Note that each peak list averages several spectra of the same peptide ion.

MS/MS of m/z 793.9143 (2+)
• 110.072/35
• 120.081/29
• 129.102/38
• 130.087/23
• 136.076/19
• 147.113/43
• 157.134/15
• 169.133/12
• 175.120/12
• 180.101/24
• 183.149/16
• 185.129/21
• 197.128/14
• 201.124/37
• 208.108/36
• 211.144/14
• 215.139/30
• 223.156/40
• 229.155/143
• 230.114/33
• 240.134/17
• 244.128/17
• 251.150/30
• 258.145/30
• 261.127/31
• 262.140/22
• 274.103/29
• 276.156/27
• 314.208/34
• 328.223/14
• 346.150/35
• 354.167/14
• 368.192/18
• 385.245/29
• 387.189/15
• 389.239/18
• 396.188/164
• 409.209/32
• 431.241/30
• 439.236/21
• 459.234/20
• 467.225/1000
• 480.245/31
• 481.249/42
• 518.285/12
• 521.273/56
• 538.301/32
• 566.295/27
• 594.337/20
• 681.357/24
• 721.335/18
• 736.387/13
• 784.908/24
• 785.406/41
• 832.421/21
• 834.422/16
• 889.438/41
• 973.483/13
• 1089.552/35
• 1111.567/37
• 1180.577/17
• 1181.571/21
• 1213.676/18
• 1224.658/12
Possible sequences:
  QPHIFDIFAEIEK (firm)
PTMs: none | Calculated monoisotopic mass: 1585.8140 Da | Explained intensity: 20% | Backbone bonds with an ion: 8 of 12 | Protein match: Formyl-CoA:oxalate CoA-transferase (frc, P69902) | Location: 302-314
Ions assigned:
y1+: 147.113
y2+: 276.156
y3+: 389.239
y4+: 518.285
y6+: 736.387
y9+: 1111.567
y10+: 1224.658
y11++: 681.357
y1-H2O+: 129.102
y1-NH3+: 130.087
y2-H2O+: 258.145
b2-H2O+: 208.108
b3-NH3+: 346.150
b4-NH3+: 459.234
b6-NH3+: 721.335
b7-NH3+: 834.422
b10-H2O+: 1180.577
b10-NH3+: 1181.571
prec-H2O++: 784.908
prec-NH3++: 785.406
imm. H: 110.072
imm. F: 120.081

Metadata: Organism of origin: Escherichia coli. Fragmented by HCD.